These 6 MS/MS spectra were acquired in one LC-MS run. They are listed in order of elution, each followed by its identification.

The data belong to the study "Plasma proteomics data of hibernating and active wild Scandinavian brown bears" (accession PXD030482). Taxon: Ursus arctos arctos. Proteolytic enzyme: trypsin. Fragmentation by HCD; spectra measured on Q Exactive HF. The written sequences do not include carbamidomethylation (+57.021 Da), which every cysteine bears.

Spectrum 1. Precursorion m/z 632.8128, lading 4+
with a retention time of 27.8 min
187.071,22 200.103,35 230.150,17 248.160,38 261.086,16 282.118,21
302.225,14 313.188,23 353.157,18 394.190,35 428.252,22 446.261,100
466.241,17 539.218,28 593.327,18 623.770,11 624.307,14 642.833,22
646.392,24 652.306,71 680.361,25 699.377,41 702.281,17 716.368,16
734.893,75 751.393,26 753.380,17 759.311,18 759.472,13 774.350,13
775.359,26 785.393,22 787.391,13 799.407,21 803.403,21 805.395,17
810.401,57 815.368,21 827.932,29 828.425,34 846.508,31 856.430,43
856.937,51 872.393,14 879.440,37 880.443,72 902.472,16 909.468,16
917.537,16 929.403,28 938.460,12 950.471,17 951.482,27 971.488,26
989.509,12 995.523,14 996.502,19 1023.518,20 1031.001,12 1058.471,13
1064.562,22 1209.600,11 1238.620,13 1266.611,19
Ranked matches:
1. IGSHAGEYGGEALERTFASFPTTK with an M+2 precursor (confident)
Theoretical neutral mass: 2525.2187 Da | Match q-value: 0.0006 | Protein match: Hemoglobin subunit alpha (HBA, P68235)
Matched peaks: {"int(GE)": 187.07, "a3": 230.15, "y2": 248.16, "int(GSH)": 282.12, "int(GSHA)": 353.16, "y4-H2O": 428.25, "y4": 446.26, "b5": 466.24, "y5": 593.33, "a7": 624.31, "y11^2": 642.83, "b7": 652.31, "y6": 680.36, "y12^2": 699.38, "y13^2": 734.89, "y7": 751.39, "y14^2": 799.41, "b8": 815.37, "y15^2": 827.93, "y16^2": 856.43, "y16^2 M+1": 856.94, "b9": 872.39, "y8-H2O": 880.44, "b10": 929.40, "y19^2": 1031.00, "b11": 1058.47}

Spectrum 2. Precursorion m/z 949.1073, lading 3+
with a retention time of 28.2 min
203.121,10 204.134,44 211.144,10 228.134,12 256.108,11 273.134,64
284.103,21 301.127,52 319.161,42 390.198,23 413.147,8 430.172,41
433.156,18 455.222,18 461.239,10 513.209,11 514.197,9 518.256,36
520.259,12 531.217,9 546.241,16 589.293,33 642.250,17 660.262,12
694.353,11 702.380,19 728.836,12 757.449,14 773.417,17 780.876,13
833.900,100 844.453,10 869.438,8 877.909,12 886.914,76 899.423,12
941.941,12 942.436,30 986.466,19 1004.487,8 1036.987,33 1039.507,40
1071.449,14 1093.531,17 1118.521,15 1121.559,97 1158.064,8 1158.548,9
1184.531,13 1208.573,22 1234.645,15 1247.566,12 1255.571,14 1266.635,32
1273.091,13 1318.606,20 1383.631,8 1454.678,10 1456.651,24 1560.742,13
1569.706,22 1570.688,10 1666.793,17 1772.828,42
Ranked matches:
1. NWETEITAQPDGGKAENCAALAGAAN(deam)GK (confident)
Theoretical neutral mass: 2844.2985 Da | Precursor error: +0.6 ppm | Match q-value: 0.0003
Matched peaks: {"y2": 204.13, "a2": 273.13, "b2-NH3": 284.10, "b2": 301.13, "y3": 319.16, "y4": 390.20, "b3-NH3": 413.15, "b3": 430.17, "int(PDGGK)": 455.22, "y5": 461.24, "b4-H2O": 513.21, "b4-NH3": 514.20, "y6": 518.26, "b4": 531.22, "y7": 589.29, "b5-H2O": 642.25, "b5": 660.26, "y8": 702.38, "y9": 773.42, "y17^2": 780.88, "y10": 844.45, "y19-H2O^2": 877.91, "y19^2": 886.91, "y20-H2O^2": 941.94, "y20-NH3^2": 942.44, "y21^2": 986.47, "y11": 1004.49, "y22^2": 1036.99, "y23^2": 1093.53, "y12": 1118.52, "b23-NH3^2": 1184.53, "y25^2": 1208.57, "y13": 1247.57, "b25-NH3^2": 1255.57, "y26^2": 1273.09, "y14": 1318.61, "y17": 1560.74, "y19": 1772.83}

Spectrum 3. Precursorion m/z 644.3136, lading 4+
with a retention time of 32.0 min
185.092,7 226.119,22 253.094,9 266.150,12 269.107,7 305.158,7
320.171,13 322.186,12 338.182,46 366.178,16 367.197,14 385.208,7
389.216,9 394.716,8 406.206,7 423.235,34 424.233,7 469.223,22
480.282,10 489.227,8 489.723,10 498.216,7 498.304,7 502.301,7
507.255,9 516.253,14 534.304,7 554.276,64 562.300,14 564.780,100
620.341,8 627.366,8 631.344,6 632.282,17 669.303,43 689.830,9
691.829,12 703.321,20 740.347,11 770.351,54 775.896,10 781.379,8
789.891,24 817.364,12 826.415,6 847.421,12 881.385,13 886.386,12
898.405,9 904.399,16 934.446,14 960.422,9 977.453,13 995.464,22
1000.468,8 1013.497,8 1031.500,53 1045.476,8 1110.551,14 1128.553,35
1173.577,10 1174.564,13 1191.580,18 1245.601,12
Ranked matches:
1. SLHMYANSLLDHPVPQTDMTFR with an M+1 precursor (confident)
Theoretical neutral mass: 2572.2203 Da | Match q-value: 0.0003 | Protein match: Apolipoprotein B (APOB, A0A452SJS0)
Matched peaks: {"int(PQ)": 226.12, "int(DH)": 253.09, "int(HM)": 269.11, "y2-NH3": 305.16, "b3-H2O": 320.17, "y2": 322.19, "b3": 338.18, "int(LDH)": 366.18, "y3-NH3": 406.21, "y3": 423.24, "b4": 469.22, "y8-H2O^2": 489.23, "y8-NH3^2": 489.72, "y4": 554.28, "b5": 632.28, "y5": 669.30, "b12^2": 691.83, "b6": 703.32, "b13^2": 740.35, "y6": 770.35, "b14-NH3^2": 781.38, "b14^2": 789.89, "b7": 817.36, "y14-H2O^2": 826.42, "y7-NH3": 881.39, "b8-H2O": 886.39, "y7": 898.41, "b8": 904.40, "y8-H2O": 977.45, "y8": 995.46, "b9-NH3": 1000.47, "y10-H2O": 1173.58, "y10-NH3": 1174.56, "y10": 1191.58, "b11": 1245.60}

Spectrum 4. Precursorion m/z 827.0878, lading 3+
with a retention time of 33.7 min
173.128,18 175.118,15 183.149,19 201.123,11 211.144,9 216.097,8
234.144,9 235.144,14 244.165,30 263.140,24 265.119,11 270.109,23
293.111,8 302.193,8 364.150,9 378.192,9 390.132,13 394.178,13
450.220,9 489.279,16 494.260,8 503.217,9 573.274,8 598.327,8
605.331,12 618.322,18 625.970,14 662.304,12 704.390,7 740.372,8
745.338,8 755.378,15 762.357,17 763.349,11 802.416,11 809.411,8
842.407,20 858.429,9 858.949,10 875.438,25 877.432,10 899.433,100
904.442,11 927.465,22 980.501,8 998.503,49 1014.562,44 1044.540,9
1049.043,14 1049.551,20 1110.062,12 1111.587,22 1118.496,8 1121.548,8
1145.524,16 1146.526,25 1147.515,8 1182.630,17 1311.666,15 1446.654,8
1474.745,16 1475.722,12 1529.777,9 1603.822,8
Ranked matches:
1. KMMEEIIKYEALVGSHESNIR with an M+2 precursor (confident)
Theoretical neutral mass: 2476.2454 Da | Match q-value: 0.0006
Matched peaks: {"y1": 175.12, "int(YE-CO)": 265.12, "int(YE)": 293.11, "int(YEA)": 364.15, "y6^2": 378.19, "int(MEE)": 390.13, "y8^2": 450.22, "y4": 489.28, "int(MEEI)": 503.22, "y5": 618.32, "b12^2": 740.37, "b6-NH3": 745.34, "y6": 755.38, "b6": 762.36, "b14-H2O^2": 809.41, "y7": 842.41, "b7": 875.44, "y8": 899.43, "y9-H2O": 980.50, "y9": 998.50, "y10": 1111.59, "y11": 1182.63, "y12": 1311.67, "y13": 1474.75}

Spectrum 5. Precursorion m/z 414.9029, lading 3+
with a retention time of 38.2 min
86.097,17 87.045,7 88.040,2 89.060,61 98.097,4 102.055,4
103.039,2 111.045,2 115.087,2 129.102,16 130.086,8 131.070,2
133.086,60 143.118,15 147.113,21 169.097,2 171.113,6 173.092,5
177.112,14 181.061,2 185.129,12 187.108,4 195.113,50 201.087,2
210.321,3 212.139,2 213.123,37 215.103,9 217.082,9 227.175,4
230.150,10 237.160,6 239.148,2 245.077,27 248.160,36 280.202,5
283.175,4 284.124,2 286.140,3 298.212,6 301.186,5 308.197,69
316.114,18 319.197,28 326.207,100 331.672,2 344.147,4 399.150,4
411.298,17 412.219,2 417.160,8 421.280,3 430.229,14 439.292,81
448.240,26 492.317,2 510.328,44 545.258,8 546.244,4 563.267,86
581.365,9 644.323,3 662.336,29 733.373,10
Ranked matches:
1. (+26)-VSLLAAVDEATK (fairly confident)
Theoretical neutral mass: 1241.6867 Da | Precursor error: +0.1 ppm | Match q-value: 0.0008 | Protein match: Apolipoprotein A-I (APOA1, A0A452S0P0)
Matched peaks: {"imm. L/I": 86.10, "imm. D": 88.04, "a1": 98.10, "imm. E": 102.06, "y1-H2O": 129.10, "y1-NH3": 130.09, "int(AV-CO)": 143.12, "y1": 147.11, "int(AV)": 171.11, "int(AT)": 173.09, "a2": 185.13, "int(VD-CO)": 187.11, "b2-H2O": 195.11, "int(EA)": 201.09, "b2": 213.12, "int(VD)": 215.10, "int(DE-CO)": 217.08, "int(LL)": 227.18, "y2-H2O": 230.15, "int(DE)": 245.08, "y2": 248.16, "int(AVD)": 286.14, "a3": 298.21, "y3-H2O": 301.19, "b3-H2O": 308.20, "int(DEA)": 316.11, "y3": 319.20, "b3": 326.21, "y6^2": 331.67, "int(VDE)": 344.15, "a4": 411.30, "int(DEAT)": 417.16, "b4-H2O": 421.28, "y4-H2O": 430.23, "b4": 439.29, "y4": 448.24, "b5-H2O": 492.32, "b5": 510.33, "y5-H2O": 545.26, "y5-NH3": 546.24, "y5": 563.27, "b6": 581.37, "y6-H2O": 644.32, "y6": 662.34, "y7": 733.37}

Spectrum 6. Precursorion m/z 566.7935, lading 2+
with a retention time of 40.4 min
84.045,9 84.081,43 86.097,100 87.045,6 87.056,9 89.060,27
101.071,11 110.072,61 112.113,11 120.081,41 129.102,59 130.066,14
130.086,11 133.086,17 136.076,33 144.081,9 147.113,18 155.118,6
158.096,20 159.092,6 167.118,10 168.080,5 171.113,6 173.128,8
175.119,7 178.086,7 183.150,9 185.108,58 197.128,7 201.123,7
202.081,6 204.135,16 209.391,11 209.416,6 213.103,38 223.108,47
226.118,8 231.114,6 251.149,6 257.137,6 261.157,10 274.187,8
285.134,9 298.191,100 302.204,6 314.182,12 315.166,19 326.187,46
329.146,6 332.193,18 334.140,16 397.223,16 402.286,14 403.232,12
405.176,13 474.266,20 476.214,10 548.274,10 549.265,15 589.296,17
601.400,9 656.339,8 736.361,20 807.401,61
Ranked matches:
1. (+26)-LWAFDAAQGK (fairly confident)
Theoretical neutral mass: 1131.5713 Da | Precursor error: +1.0 ppm | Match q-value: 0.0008
Matched peaks: {"imm. Q-NH3": 84.05, "imm. K-NH3": 84.08, "imm. L/I": 86.10, "imm. Q": 101.07, "a1": 112.11, "imm. F": 120.08, "y1-H2O": 129.10, "y1-NH3": 130.09, "y1": 147.11, "imm. W": 159.09, "y2": 204.14, "a2": 298.19, "y3-H2O": 314.18, "y3-NH3": 315.17, "b2": 326.19, "y3": 332.19, "int(AFD)": 334.14, "b3": 397.22, "y4": 403.23, "int(AFDA)": 405.18, "y5": 474.27, "y6": 589.30, "y7": 736.36, "y8": 807.40}